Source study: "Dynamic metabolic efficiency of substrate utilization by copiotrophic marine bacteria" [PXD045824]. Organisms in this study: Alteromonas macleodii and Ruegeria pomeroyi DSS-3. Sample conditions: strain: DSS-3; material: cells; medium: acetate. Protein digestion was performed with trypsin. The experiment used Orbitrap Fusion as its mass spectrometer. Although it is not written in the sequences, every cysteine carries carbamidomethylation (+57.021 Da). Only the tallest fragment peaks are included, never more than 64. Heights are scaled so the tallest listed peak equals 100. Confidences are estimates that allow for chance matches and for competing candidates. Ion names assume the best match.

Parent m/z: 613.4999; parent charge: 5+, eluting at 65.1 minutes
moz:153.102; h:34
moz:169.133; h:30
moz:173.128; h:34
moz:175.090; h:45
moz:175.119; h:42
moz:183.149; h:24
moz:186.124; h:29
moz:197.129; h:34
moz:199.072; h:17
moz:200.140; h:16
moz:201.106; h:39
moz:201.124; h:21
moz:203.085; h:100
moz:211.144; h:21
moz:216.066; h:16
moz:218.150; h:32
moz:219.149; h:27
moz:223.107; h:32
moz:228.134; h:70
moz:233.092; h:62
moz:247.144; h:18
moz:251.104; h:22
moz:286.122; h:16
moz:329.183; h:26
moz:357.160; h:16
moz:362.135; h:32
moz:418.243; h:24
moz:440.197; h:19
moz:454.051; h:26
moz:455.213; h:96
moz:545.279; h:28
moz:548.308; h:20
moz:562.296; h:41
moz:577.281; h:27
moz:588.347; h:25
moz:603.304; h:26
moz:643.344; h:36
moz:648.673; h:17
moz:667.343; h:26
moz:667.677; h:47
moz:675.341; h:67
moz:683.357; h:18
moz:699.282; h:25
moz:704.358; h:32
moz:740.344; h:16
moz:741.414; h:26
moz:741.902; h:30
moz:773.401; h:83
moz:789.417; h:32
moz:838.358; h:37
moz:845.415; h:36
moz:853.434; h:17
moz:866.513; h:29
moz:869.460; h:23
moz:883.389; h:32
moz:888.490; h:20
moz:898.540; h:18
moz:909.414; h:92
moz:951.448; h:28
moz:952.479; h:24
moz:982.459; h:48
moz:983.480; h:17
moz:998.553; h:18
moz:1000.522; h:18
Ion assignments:
| m/z | ion |
|---|---|
| 175.12 | y1 |
| 418.24 | y4 |
| 588.35 | y6 |
| 869.46 | y9 |
| 577.28 | y11²⁺ |
| 675.34 | y13²⁺ |
| 773.40 | y15²⁺ |
| 667.34 | y20³⁺ |
| 251.10 | b2 |
| 545.28 | y11-CH4SO²⁺ |
| 643.34 | y13-CH4SO²⁺ |
| 233.09 | b2-H2O |
| 362.14 | b3-H2O |
| 223.11 | a2 |
| 228.13 | GIG internal |
| 286.12 | PMG internal |
| 329.18 | TVQ internal |
| 357.16 | PMGA internal |
| 667.68 | y20³⁺+i |
Interpretation: YSEPMGATVQGPDGKPVPVHM[Oxidation]GSHGIGVSR [90%]
Mods: oxidation on M21
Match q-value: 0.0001
Protein match: Proline--tRNA ligase (proS, Q5LUD3)
Taxon: Ruegeria pomeroyi
Residues the ladder does not order: Y1-S2, E3-Q10, G11-K15, P16-V17, P18-V19, H20-M21, G22-H24, G25-I26, G27-S29